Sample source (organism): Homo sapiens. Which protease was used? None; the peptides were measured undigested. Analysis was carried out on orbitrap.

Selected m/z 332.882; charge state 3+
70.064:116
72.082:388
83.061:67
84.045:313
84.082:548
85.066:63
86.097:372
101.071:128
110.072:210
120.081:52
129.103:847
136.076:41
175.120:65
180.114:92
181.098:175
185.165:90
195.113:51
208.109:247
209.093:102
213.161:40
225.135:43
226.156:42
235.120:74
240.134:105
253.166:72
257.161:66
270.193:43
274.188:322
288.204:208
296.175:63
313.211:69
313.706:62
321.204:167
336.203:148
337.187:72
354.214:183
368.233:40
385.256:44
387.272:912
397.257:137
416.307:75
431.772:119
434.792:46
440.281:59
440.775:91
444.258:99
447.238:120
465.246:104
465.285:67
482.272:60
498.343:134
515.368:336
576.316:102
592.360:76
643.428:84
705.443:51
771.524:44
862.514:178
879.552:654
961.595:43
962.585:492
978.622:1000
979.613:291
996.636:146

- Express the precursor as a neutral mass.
  Using (m/z − 1.00728) × 3, the mass is 995.624 Da.

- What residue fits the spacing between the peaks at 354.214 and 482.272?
  The separation is 128.058, consistent with glutamine (Q) at residue mass 128.059.

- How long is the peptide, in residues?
  8 amino acid residues.

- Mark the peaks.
  70.064 is immonium P, 72.082 is immonium V, 84.045 is immonium Q-NH3, 84.082 is immonium K-NH3, 86.097 is immonium L/I, 101.071 is a1, 208.109 is b2-H2O, 209.093 is b2-NH3, 226.156 is int(PK), 257.161 is y2-NH3, 270.193 is int(IR), 274.188 is y2, 313.706 is y5-NH3^2, 336.203 is b3-H2O, 337.187 is b3-NH3, 354.214 is b3, 385.256 is int(KQK), 387.272 is y3, 431.772 is b7-NH3^2, 434.792 is y7^2, 440.281 is b7^2, 465.246 is b4-NH3, 482.272 is b4, 498.343 is y4-NH3, 515.368 is y4, 592.360 is b5-H2O, 643.428 is y5, 705.443 is b6-H2O, 771.524 is y6, 879.552 is b7, 996.636 is precursor

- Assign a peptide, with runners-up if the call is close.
  QPKQKIRV, confident, 99%

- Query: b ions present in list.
  b3, b4 and b7.

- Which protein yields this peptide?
  snRNA-activating protein complex subunit 1 (SNAPC1, Q16533), residues 92 to 99.

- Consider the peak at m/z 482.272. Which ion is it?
  m/z: 482.272 | Ion: b4 | Description: the first 4 residues (QPKQ), charge 1+

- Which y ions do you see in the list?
  y2, y3, y4, y5, y6 and y7.